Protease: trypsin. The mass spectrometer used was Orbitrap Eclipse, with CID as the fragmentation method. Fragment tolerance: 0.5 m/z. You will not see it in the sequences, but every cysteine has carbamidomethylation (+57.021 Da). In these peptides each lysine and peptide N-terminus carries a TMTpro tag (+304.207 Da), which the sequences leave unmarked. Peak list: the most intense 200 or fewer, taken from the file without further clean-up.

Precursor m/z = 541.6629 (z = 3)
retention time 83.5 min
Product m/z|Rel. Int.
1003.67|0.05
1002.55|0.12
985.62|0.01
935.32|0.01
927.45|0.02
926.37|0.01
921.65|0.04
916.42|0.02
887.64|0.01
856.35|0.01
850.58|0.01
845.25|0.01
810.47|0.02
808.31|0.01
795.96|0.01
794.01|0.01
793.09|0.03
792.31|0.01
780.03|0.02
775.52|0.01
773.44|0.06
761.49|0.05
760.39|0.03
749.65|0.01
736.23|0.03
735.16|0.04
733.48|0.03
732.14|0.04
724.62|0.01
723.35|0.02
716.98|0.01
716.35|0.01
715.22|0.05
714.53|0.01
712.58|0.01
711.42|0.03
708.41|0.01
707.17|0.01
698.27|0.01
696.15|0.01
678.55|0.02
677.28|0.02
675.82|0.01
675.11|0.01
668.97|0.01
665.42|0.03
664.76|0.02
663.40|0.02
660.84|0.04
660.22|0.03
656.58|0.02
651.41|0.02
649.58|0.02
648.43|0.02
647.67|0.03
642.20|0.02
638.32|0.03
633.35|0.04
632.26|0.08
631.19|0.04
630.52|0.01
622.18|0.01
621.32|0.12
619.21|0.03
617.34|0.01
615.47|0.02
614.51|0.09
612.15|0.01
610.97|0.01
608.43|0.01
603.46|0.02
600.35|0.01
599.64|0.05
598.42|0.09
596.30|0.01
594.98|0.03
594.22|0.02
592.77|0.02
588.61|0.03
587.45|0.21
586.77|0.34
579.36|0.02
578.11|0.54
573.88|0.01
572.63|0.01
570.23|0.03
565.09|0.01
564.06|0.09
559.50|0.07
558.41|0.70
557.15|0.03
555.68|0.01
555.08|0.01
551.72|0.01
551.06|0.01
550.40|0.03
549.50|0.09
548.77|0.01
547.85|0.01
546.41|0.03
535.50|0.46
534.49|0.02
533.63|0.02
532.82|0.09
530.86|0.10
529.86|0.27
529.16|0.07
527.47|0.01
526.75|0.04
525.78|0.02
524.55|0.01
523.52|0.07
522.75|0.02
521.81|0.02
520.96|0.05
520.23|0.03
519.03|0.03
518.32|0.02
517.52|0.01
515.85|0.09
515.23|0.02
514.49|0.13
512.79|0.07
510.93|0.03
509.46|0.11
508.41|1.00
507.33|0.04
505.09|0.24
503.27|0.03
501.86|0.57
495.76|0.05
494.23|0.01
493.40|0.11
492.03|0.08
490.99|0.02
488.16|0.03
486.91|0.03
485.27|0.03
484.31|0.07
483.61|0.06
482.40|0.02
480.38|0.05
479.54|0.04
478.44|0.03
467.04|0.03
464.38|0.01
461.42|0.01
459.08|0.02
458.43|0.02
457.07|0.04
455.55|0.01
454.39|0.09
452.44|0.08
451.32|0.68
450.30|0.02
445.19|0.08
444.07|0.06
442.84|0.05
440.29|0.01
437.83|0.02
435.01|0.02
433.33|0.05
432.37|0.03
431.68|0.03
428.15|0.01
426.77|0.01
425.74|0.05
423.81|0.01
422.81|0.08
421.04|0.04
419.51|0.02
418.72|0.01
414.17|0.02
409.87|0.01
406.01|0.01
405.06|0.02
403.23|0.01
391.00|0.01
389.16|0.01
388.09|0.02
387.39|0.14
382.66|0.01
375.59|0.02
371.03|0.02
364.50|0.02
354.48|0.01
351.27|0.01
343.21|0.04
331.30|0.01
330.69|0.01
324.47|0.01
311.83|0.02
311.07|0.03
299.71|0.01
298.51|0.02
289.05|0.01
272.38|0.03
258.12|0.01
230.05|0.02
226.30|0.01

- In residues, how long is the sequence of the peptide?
  It has 9 residues.

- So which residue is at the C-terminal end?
  Lysine, i.e. K.

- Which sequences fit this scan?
  QINLNDLGK (prob. 0.99)

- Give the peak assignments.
  y1+ = 451.32, y2+ = 508.41, y3+ = 621.32, b2+ = 546.41, b4+ = 773.44, b4++ = 387.39, b6+ = 1002.55, b6++ = 501.86, b7++ = 558.41, b8++ = 586.77, b7-H2O++ = 549.50, b8-H2O++ = 578.11, y1+ 13C = 452.44, y2+ 13C = 509.46, y3+ 13C = 622.18, b6+ 13C = 1003.67